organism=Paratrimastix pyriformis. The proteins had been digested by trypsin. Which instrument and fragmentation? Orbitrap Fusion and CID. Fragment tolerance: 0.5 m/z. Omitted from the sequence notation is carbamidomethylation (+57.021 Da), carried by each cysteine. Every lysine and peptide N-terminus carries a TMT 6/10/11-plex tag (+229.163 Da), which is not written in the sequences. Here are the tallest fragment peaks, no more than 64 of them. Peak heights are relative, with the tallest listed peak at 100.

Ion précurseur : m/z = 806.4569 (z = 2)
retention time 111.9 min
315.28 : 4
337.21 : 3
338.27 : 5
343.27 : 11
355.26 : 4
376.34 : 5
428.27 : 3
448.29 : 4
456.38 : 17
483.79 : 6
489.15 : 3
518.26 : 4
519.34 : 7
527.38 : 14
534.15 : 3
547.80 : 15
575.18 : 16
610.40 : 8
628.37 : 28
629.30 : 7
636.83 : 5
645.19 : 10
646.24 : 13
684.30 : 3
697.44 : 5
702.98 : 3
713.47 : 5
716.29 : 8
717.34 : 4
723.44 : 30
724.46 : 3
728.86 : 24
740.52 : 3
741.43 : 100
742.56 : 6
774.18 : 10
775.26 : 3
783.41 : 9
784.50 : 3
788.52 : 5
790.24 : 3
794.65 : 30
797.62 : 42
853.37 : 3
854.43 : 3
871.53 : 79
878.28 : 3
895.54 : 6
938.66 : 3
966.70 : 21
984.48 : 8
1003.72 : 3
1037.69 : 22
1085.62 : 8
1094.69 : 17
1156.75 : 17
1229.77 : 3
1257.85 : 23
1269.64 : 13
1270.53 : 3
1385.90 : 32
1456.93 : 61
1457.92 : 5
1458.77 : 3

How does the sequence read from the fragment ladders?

For precursor m/z 806.4569 and charge 2+: neutral mass 1610.899 Da.

The y series goes from the C-terminus, and its starting value is water plus a proton (19.018):
y(n) 355.26: +336.24 = a gap of unknown composition
y(n) 518.26: +163.00 = Y
y(n) 575.18: +56.92 = G
y(n) 646.24: +71.06 = A
y(n) 774.18: +127.94 = tentatively Q, or A + G, order unknown
y(n) 871.53: +97.35 = P
y(n) 984.48: +112.95 = L/I
y(n) 1085.62: +101.14 = T
y(n) 1156.75: +71.13 = A
y(n) 1269.64: +112.89 = L/I
Last y ion to MH+: 342.27 = L/I with the terminal +229.16

In the b series, reading runs from the N-terminus and begins at a proton (1.007):
b1 343.27: +342.26 = L/I with the terminal +229.16
b2 456.38: +113.11 = L/I
b3 527.38: +71.00 = A
b4 628.37: +100.99 = T
b5 741.43: +113.06 = L/I
b7 895.54: +154.11 = tentatively G + P, order unknown
b8 966.70: +71.16 = A
b9 1037.69: +70.99 = A
b10 1094.69: +57.00 = G
b11 1257.85: +163.16 = Y
b12 1385.90: +128.05 = Q
b13 1456.93: +71.03 = A
Whole peptide (MH+, less water) minus the last b ion: 136.97 = H

Joining the ladders at b 895.54 and y 774.18: 56.81 = G

Match = LIATLPGAAGYQAH, mass (calc.) = 1610.898 Da. The ladders do not distinguish L from I.

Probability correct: 0.99
Labelled peaks:
- 315.28: a1
- 337.21: y3-H2O
- 338.27: y3-NH3
- 343.27: b1
- 355.26: y3
- 428.27: a2
- 456.38: b2
- 518.26: y4
- 527.38: b3
- 575.18: y5
- 610.40: b4-H2O
- 628.37: b4
- 646.24: y6
- 713.47: a5
- 723.44: b5-H2O
- 724.46: b5-H2O M+1
- 741.43: b5
- 742.56: b5 M+1
- 774.18: y8
- 775.26: y8 M+1
- 797.62: precursor-H2O²⁺
- 853.37: y9-H2O
- 854.43: y9-NH3
- 871.53: y9
- 895.54: b7
- 938.66: a8
- 966.70: b8
- 984.48: y10
- 1037.69: b9
- 1085.62: y11
- 1094.69: b10
- 1156.75: y12
- 1229.77: a11
- 1257.85: b11
- 1269.64: y13
- 1270.53: y13 M+1
- 1385.90: b12
- 1456.93: b13
- 1457.92: b13 M+1